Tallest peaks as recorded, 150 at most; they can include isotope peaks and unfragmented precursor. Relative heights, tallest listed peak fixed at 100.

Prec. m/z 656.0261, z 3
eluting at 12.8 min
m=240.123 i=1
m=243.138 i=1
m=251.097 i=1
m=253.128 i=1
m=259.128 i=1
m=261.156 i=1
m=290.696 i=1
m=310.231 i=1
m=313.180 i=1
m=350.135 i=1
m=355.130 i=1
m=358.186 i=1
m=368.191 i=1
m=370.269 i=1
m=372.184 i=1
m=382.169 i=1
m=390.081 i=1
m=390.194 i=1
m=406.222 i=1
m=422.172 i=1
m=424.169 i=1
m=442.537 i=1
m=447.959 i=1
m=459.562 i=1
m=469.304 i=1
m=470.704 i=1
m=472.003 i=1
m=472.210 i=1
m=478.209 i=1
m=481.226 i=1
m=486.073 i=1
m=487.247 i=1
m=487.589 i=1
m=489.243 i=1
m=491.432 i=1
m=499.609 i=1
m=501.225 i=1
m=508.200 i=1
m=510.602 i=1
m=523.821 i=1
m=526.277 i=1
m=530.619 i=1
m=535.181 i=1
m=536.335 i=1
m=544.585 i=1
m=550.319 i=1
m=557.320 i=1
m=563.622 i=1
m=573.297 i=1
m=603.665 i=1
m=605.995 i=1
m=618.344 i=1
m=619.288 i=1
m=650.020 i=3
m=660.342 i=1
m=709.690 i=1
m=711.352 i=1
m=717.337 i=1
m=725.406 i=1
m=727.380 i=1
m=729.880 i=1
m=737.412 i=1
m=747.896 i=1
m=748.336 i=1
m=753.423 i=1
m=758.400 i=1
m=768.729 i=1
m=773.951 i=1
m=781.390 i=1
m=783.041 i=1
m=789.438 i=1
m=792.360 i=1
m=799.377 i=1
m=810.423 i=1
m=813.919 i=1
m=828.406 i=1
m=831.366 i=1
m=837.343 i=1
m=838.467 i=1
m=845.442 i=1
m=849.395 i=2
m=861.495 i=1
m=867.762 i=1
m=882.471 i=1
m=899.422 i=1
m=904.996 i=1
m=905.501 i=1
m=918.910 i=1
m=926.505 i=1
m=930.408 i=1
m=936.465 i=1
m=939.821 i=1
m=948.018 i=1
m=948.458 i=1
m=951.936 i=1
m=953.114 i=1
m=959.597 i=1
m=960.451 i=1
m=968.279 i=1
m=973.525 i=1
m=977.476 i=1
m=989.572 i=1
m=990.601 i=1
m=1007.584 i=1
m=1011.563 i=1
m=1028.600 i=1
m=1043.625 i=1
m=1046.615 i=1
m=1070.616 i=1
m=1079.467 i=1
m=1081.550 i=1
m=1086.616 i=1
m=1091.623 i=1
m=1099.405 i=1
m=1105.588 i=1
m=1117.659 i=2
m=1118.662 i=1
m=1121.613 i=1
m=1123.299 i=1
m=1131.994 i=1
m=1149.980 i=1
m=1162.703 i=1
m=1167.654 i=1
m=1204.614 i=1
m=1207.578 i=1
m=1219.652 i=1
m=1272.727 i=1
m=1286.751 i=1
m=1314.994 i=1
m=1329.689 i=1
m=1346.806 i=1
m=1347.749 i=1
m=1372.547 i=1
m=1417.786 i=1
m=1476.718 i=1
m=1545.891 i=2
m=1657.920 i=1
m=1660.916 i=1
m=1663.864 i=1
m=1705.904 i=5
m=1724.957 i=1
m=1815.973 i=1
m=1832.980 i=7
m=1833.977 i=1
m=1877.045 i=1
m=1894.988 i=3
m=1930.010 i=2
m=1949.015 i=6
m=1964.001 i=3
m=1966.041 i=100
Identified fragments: 261.156 y2; 390.194 y3; 619.288 y5; 748.336 y6; 849.395 y7; 977.476 y8; 489.243 y8(2+); 1105.588 y9; 1417.786 y12; 1545.891 y13; 1660.916 y14; 1894.988 y16; 948.018 y16(2+); 861.495 b8; 989.572 b9; 1117.659 b10; 1347.749 b12; 1705.904 b15; 372.184 y3-H2O; 501.225 y4-NH3; 831.366 y7-H2O; 960.451 y8-NH3; 550.319 b10-H2O(2+); 1815.973 b16-H2O; 650.020 precursor-H2O(3+); 1966.041 precursor; 1118.662 b10 13C
Proposed peptide: ASFDKAKLKKTETQEKN
Match probability: 90%
Mods: none
Monoisotopic mass: 1965.0531 Da
Error: +1.7 ppm
Intensity explained: 71%
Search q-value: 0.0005
Precursor neutral mass: 1965.056 Da
Order not shown by the fragments: S2-F3, A6-L8, T13-Q14, K16-N17

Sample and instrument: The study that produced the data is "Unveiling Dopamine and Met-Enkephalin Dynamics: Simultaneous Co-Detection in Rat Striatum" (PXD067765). Sampled organism(s): Rattus norvegicus. Recorded for this sample: material: striatal slice releasate; extract: C18 microbead capture. Keep in mind that nobody digested this sample with a protease before measuring it. Instrument: timsTOF Pro 2.